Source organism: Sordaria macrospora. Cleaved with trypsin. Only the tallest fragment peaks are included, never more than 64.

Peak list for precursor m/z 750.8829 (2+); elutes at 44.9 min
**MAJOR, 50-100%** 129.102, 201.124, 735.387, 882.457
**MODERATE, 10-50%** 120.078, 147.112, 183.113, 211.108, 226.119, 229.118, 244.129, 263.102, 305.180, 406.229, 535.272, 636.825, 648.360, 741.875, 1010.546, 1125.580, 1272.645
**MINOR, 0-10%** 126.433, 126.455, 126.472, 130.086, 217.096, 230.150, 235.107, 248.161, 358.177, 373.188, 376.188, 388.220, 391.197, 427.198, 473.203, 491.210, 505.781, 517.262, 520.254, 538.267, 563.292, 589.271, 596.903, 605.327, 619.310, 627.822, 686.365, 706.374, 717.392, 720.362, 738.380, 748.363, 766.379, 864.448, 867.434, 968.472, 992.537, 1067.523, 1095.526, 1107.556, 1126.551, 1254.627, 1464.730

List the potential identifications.
EVFDKFSLETGTK
Estimated confidence: 0.99
Alternative assignments: none in contention

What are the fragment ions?
882.457 = y8, 201.124 = a2, 129.102 = y1-H2O, 735.387 = y7, 1272.645 = y11, 229.118 = b2, 741.875 = precursor-H2O(2+), 1125.580 = y10, 1010.546 = y9, 406.229 = y4, 636.825 = y11(2+), 305.180 = y3, 147.112 = y1, 263.102 = internal FD, 535.272 = y5, 244.129 = internal DK, 648.360 = y6, 211.108 = b2-H2O, 766.379 = b6, 505.781 = y9(2+), 391.197 = internal FDK, 748.363 = b6-H2O, 130.086 = y1-NH3, 864.448 = y8-H2O, 358.177 = b3-H2O, 248.161 = y2, 538.267 = internal FDKF, 563.292 = y10(2+), 1107.556 = y10-H2O, 491.210 = b4, 235.107 = internal FS, 473.203 = b4-H2O, 1254.627 = y11-H2O, 388.220 = y4-H2O, 686.365 = y12(2+), 738.380 = a6, 627.822 = y11-H2O(2+), 230.150 = y2-H2O, 992.537 = y9-H2O, 517.262 = y5-H2O, 1095.526 = b9, 376.188 = b3, 619.310 = b5, 217.096 = internal FS-H2O

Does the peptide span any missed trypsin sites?
Missed after K5; count 1.

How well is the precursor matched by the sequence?
From the calculated m/z, 750.8827, an error of +0.3 ppm follows.

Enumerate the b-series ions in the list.
b2, b3, b4, b5, b6 and b9.

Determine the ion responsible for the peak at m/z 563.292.
The ion at m/z 563.292 is y10(2+), corresponding to the last 10 residues (DKFSLETGTK), charge 2+.